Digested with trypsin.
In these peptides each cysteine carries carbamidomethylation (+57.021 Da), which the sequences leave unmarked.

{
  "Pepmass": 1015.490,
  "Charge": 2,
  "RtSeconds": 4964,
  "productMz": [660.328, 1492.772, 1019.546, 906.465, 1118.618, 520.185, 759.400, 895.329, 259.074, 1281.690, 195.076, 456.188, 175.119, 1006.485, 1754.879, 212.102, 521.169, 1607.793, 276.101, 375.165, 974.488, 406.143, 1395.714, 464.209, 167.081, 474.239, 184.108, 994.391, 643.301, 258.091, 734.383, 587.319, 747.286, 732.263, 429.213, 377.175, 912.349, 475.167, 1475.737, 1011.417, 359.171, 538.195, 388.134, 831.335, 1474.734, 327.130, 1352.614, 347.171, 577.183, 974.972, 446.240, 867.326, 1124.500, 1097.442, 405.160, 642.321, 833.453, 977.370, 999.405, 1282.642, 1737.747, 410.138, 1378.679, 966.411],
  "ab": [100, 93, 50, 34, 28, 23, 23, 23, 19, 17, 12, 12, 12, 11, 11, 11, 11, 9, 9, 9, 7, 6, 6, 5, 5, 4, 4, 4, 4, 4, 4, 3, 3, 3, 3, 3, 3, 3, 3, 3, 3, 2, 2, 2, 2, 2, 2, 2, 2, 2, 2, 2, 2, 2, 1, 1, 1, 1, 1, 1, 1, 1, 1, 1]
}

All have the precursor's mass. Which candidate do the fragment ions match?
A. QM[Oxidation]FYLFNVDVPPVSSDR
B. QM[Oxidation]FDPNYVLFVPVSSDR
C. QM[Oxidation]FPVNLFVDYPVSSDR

B

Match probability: 0.99
What each peak is: 175.119 (y(1)), 212.102 (b(2)-CH4SO), 258.091 (b(2)-H2O), 259.074 (b(2)-NH3), 276.101 (b(2)), 327.130 (DPN internal), 359.171 (y(3)-H2O), 375.165 (PNY internal), 377.175 (y(3)), 405.160 (b(3)-H2O), 406.143 (b(3)-NH3), 410.138 (M[Oxidation]FD internal), 464.209 (y(4)), 520.185 (b(4)-H2O), 521.169 (b(4)-NH3), 538.195 (b(4)), 587.319 (PNYVL internal), 642.321 (y(6)-H2O), 643.301 (y(6)-NH3), 660.328 (y(6)), 732.263 (b(6)-NH3), 734.383 (PNYVLF internal), 759.400 (y(7)), 895.329 (b(7)-NH3), 906.465 (y(8)), 912.349 (b(7)), 994.391 (b(8)-NH3), 1006.485 (prec-H2O++), 1011.417 (b(8)), 1019.546 (y(9)), 1118.618 (y(10)), 1124.500 (b(9)), 1281.690 (y(11)), 1352.614 (b(11)-H2O), 1378.679 (y(12)-NH3), 1395.714 (y(12)), 1475.737 (y(13)-NH3), 1492.772 (y(13)), 1607.793 (y(14)), 1754.879 (y(15))